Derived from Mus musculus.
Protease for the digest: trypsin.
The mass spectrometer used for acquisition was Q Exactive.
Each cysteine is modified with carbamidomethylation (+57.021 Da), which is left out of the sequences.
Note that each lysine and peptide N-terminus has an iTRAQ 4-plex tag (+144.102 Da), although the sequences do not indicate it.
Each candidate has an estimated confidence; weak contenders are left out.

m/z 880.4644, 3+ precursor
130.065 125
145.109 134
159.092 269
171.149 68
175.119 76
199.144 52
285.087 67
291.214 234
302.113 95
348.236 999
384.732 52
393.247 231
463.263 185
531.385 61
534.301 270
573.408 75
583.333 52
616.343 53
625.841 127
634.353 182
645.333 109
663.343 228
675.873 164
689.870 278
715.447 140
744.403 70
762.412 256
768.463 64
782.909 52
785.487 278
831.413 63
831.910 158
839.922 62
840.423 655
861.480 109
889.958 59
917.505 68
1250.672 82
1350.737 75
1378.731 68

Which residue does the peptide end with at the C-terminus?
Lysine, i.e. K.

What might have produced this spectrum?
KRPDFSSSGQWDVVVEADGK
Certainty: very strong, 99%
Runners-up: n/a

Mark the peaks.
145.11 [intact tag], 159.09 [imm(W)], 171.15 [int VV-CO], 199.14 [int VV], 291.21 [y1+], 302.11 [int WD], 348.24 [y2+], 384.73 [b4-NH3++], 393.25 [b4++], 463.26 [y3+], 534.30 [y4+], 573.41 [b2+], 625.84 [b9++], 645.33 [y5-H2O+], 663.34 [y5+], 689.87 [b10++], 744.40 [y6-H2O+], 762.41 [y6+], 768.46 [b4-NH3+], 782.91 [b11++], 785.49 [b4+], 831.41 [b12-H2O++], 831.91 [b12-NH3++], 840.42 [b12++], 861.48 [y7+], 889.96 [b13++], 1250.67 [b9+], 1350.74 [a10+], 1378.73 [b10+]

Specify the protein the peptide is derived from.
Flavin-containing monooxygenase (Gm4846, B2RWH8), residues 116 to 135.

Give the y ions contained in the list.
y1, y2, y3, y4, y5, y6 and y7.